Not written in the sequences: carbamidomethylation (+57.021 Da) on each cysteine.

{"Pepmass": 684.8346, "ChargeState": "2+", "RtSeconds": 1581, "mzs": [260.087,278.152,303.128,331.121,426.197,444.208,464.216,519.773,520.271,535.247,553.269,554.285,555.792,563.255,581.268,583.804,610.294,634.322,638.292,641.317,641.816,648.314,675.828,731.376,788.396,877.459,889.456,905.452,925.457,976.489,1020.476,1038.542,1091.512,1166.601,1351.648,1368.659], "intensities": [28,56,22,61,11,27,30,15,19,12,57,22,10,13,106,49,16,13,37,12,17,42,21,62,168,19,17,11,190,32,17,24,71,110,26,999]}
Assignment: SDGALHGPGIADMK
Est. probability: 99%
PTMs: none
Formula: C57H93N17O20S
Monoisotopic mass: 1367.6503 Da
Precursor mass error: +3.1 ppm
Cleavages seen: 11 of 13
Measured neutral mass: 1367.655 Da
Explained peaks:
260.087 b3
278.152 y2
303.128 a4
331.121 b4
426.197 b5-H2O
444.208 b5
464.216 y4
519.773 y10^2+
520.271 y10^2+ M+1
553.269 a6
563.255 b6-H2O
581.268 b6
583.804 y12^2+
610.294 a7
634.322 y6
638.292 b7
641.317 y13^2+
641.816 y13^2+ M+1
675.828 precursor-H2O^2+
731.376 y7
788.396 y8
905.452 b10
925.457 y9
976.489 b11
1038.542 y10
1091.512 b12
1166.601 y12
1368.659 precursor

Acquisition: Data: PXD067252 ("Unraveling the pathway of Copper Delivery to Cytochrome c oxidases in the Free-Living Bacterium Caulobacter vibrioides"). Species: Caulobacter vibrioides NA1000. Sample conditions: strain: NA1000; material: whole cells. Digestion protease: trypsin. The experiment used timsTOF Pro as its mass spectrometer.